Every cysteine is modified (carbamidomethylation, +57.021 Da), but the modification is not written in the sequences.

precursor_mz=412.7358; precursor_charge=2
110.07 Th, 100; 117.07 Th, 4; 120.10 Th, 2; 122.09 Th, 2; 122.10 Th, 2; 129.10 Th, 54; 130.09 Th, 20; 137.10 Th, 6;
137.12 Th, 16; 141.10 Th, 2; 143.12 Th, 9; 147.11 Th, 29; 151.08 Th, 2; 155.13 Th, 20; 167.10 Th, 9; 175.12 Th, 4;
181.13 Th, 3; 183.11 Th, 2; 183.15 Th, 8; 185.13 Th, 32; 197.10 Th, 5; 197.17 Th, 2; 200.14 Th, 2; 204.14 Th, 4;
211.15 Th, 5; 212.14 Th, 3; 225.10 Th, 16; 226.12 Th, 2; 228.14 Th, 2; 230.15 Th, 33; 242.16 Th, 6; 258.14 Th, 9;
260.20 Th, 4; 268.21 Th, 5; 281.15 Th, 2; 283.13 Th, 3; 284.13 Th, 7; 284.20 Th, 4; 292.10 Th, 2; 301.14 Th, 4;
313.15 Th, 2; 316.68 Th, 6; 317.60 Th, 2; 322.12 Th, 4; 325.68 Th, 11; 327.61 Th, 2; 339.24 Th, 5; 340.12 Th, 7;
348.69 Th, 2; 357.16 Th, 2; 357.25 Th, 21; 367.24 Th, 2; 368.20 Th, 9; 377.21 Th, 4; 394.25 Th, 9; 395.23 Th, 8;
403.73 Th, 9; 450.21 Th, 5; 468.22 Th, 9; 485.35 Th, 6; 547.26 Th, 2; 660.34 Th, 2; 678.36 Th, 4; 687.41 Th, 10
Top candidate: HSDKPLK
Probability correct: 0.99
Calculated mass: 823.4552 Da | Error: +2.2 ppm | Matched intensity: 55% | Backbone bonds with an ion: 6 of 6 | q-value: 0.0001 | Source protein: Tyrosine-protein kinase BAZ1B (BAZ1B, Q9UIG0) | Protein positions: 397-403 | Measured neutral mass: 823.457 Da | Residues the ladder does not order: none
Peak labels: [(110.07, "imm. H"), (129.10, "y1-H2O"), (130.09, "y1-NH3"), (147.11, "y1"), (183.15, "int. PL-CO"), (197.10, "a2"), (211.15, "int. PL"), (225.10, "b2"), (260.20, "y2"), (322.12, "b3-H2O"), (339.24, "y3-H2O"), (340.12, "b3"), (357.25, "y3"), (403.73, "p-H2O 2+"), (450.21, "b4-H2O"), (468.22, "b4"), (485.35, "y4"), (547.26, "b5-H2O"), (660.34, "b6-H2O"), (678.36, "b6"), (687.41, "y6")]

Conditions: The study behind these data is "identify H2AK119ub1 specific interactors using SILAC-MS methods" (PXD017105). Origin (species): Homo sapiens. Experimental condition: strain: HEK293T; material: nuclear extract pull-down; extract: mononucleosome pull-down, in-gel digest; bait: H2AK119ub1 mononucleosome and unmodified H2A mononucleosome mixed. The digesting enzyme was trypsin. Mass spectrometer Q Exactive, fragmentation HCD.